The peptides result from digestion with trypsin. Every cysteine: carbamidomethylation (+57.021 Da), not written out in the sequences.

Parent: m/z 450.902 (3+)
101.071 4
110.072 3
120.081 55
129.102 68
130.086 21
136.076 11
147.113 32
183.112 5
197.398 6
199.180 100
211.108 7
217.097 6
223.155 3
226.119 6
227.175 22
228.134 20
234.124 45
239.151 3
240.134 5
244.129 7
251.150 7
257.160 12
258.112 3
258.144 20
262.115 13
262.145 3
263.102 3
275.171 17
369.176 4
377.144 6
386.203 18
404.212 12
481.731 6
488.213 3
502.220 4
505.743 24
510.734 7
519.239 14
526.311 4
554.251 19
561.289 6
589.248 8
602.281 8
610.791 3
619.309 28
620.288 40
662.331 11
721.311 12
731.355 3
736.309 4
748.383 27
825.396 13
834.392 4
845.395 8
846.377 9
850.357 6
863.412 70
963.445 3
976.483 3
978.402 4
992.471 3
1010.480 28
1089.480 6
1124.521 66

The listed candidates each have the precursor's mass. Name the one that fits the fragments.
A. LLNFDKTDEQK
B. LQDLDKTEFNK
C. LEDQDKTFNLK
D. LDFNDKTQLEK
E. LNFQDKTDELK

A, namely LLNFDKTDEQK. Compare the matched b and y ions: 12 for A, 2 for B, 2 for C, 4 for D and 5 for E.

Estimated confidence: very strong
Ions assigned: 147.11 = y_1, 275.17 = y_2, 404.21 = y_3, 519.24 = y_4, 620.29 = y_5, 748.38 = y_6, 863.41 = y_7, 1010.48 = y_8, 505.74 = y_8++, 1124.52 = y_9, 619.31 = y_10++, 227.18 = b_2, 129.10 = y_1-H2O, 130.09 = y_1-NH3, 257.16 = y_2-H2O, 258.14 = y_2-NH3, 386.20 = y_3-H2O, 602.28 = y_5-H2O, 731.36 = y_6-NH3, 845.40 = y_7-H2O, 846.38 = y_7-NH3, 992.47 = y_8-H2O, 554.25 = y_9-NH3++, 610.79 = y_10-NH3++, 199.18 = a_2, 228.13 = int LN, 244.13 = int DK, 263.10 = int FD, 377.14 = int NFD, 101.07 = Imm-Q, 120.08 = Imm-F
Probably co-isolated: FKLHYTEGIDK [z=3] - 526.31 = b_4, 561.29 = y_5, 662.33 = y_6, 825.40 = y_7, 976.48 = b_8